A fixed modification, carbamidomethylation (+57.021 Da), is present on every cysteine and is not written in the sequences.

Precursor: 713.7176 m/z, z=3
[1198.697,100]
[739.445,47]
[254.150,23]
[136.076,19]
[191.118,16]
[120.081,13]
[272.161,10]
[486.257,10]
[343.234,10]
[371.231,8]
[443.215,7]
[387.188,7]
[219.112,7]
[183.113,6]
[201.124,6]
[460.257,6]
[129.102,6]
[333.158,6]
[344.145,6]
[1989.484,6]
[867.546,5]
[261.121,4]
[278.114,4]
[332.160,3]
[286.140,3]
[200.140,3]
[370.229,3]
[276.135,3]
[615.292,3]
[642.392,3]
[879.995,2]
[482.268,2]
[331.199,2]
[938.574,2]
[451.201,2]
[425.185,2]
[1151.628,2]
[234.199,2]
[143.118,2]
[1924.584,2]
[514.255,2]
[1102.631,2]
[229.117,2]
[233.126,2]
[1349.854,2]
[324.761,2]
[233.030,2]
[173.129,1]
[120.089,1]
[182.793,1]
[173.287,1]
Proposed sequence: AFYNFQGIPYAKPPLGSLR - 90%
Modified residues: none
Precursor mass error: -0.2 ppm
Matched intensity: 69%
Cleavages seen: 6 of 18
Species: Trichoplusia ni
Neutral mass: 2138.131 Da
Residues whose order the peaks leave open: A1-F2, Y3-I8, P9-Y10, P14-R19
Peak annotations: 642.392 = y(6), 739.445 = y(7), 370.229 = y(7)^2+, 867.546 = y(8), 938.574 = y(9), 1198.697 = y(11), 219.112 = b(2), 191.118 = a(2), 173.129 = int(SL-CO), 183.113 = int(SL-H2O), 200.140 = int(AK), 201.124 = int(SL), 233.126 = int(PY-CO), 261.121 = int(PY), 276.135 = int(FQ), 278.114 = int(YN), 332.160 = int(PYA), 333.158 = int(FQG), 371.231 = int(LGSL), 425.185 = int(FYN), 460.257 = int(PYAK), 120.081 = immonium F, 136.076 = immonium Y

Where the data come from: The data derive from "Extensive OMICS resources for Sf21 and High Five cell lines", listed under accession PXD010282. The study covers Spodoptera frugiperda and Trichoplusia ni. The sample: strain: High Five; material: cells; extract: tryptic peptides, high pH reversed-phase prefractionated; method: MaxQuant Andromeda peak list, HCD FTMS. Digestion protease: trypsin. Where isotope peaks gave a fragment's charge, it was converted to its singly charged m/z.